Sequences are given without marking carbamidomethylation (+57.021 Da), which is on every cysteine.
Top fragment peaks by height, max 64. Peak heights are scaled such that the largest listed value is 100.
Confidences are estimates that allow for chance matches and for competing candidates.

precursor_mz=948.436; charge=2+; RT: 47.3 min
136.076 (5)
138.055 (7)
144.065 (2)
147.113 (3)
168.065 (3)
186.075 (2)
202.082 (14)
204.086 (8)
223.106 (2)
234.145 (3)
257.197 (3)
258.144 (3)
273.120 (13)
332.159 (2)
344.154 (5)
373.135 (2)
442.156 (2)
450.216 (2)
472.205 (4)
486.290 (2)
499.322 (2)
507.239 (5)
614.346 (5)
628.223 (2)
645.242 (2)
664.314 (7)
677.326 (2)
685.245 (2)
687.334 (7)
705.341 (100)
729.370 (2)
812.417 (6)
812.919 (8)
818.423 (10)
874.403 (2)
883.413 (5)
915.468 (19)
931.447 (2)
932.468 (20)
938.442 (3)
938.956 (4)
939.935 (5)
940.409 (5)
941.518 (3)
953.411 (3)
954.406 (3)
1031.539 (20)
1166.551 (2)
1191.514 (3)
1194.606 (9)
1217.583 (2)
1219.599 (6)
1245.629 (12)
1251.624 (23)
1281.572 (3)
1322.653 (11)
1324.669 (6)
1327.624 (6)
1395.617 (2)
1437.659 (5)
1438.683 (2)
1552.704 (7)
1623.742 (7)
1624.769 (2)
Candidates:
* NSAADDAGYVNIPTGSESK - very high, 99%
Modifications: none; Elemental formula: C78H122N22O33; Calculated mass: 1894.8545 Da; Backbone bonds with an ion: 15 of 18
Marked peaks:
136.076 (5) [imm Y]
138.055 (7) [unknown]
144.065 (2) [unknown]
147.113 (3) [y1]
168.065 (3) [unknown]
186.075 (2) [unknown]
202.082 (14) [b2]
204.086 (8) [unknown]
223.106 (2) [unknown]
234.145 (3) [y2]
257.197 (3) [unknown]
258.144 (3) [unknown]
273.120 (13) [b3]
332.159 (2) [unknown]
344.154 (5) [b4]
373.135 (2) [int. AADD]
442.156 (2) [b5-NH3]
450.216 (2) [y4]
472.205 (4) [int. PTGSE]
486.290 (2) [unknown]
499.322 (2) [unknown]
507.239 (5) [y5]
614.346 (5) [unknown]
628.223 (2) [b7-NH3]
645.242 (2) [b7]
664.314 (7) [unknown]
677.326 (2) [unknown]
685.245 (2) [b8-NH3]
687.334 (7) [y7-H2O]
705.341 (100) [y7]
729.370 (2) [unknown]
812.417 (6) [unknown]
812.919 (8) [unknown]
818.423 (10) [y8]
874.403 (2) [unknown]
883.413 (5) [unknown]
915.468 (19) [unknown]
931.447 (2) [unknown]
932.468 (20) [y9]
938.442 (3) [unknown]
938.956 (4) [unknown]
939.935 (5) [prec-NH3 2+]
940.409 (5) [unknown]
941.518 (3) [unknown]
953.411 (3) [unknown]
954.406 (3) [unknown]
1031.539 (20) [y10]
1166.551 (2) [unknown]
1191.514 (3) [b12]
1194.606 (9) [y11]
1217.583 (2) [unknown]
1219.599 (6) [unknown]
1245.629 (12) [unknown]
1251.624 (23) [y12]
1281.572 (3) [unknown]
1322.653 (11) [y13]
1324.669 (6) [unknown]
1327.624 (6) [unknown]
1395.617 (2) [unknown]
1437.659 (5) [y14]
1438.683 (2) [unknown]
1552.704 (7) [y15]
1623.742 (7) [y16]
1624.769 (2) [unknown]
Probably mixed in: KKEIDDLVM[Oxidation]ECLQEK (2+, m/z 947.47): 257.197 b2 | 499.322 b4 | 614.346 b5 | 677.326 y5 | 1395.617 y11

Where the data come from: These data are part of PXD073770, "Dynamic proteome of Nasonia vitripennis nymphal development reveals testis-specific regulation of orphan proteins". Taxon: Nasonia vitripennis. The proteins had been digested by trypsin. Acquired on Q Exactive HF.